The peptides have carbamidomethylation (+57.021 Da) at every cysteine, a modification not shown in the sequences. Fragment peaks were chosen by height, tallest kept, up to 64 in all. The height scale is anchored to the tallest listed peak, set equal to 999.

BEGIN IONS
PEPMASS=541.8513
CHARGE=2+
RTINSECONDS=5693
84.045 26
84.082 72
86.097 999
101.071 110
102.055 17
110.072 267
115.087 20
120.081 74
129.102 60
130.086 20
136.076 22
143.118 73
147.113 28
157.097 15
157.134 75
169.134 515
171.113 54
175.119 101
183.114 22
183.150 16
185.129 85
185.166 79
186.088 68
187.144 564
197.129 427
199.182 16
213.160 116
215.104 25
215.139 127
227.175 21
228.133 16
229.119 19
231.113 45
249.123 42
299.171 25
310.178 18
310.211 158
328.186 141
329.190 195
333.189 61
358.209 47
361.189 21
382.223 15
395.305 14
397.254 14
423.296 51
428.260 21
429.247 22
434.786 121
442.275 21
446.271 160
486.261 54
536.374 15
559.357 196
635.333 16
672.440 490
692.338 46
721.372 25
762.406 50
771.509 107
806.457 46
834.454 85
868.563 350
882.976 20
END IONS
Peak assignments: y1 +R = 175.119, y3 +SA = 333.189, y4 +L = 446.271, y5 +L = 559.357, y6 +L = 672.440, y7 +V = 771.509, y8 +P = 868.563, y8^2+ = 434.786, b2 +TL = 215.139, y4-18 = 428.260, y4-17 = 429.247, b2-18 = 197.129, a2 = 187.144, int. VL-28 = 185.166, int. LL-28 = 199.182, int. VL = 213.160, int. LL = 227.175, int. LPV = 310.211, int. LPVL = 423.296, imm L/I = 86.097
Possible sequences:
1. TLPVLLLSAR | 0.99
Modifications: none
Calculated monoisotopic mass: 1081.6859 Da
Matched intensity: 61%
Backbone bonds with an ion: 7 of 9
From protein: Response regulator receiver protein (Pden_1786, A1B2Y9)
Protein positions: 78-87
Organism: Paracoccus denitrificans
Neutral mass: 1081.688 Da
Order taken from the database: T1-L2, S8-A9

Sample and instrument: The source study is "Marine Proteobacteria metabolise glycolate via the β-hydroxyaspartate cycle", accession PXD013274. The analysed material came from Paracoccus denitrificans PD1222. Cleaved with trypsin. For these measurements the instrument was Q Exactive.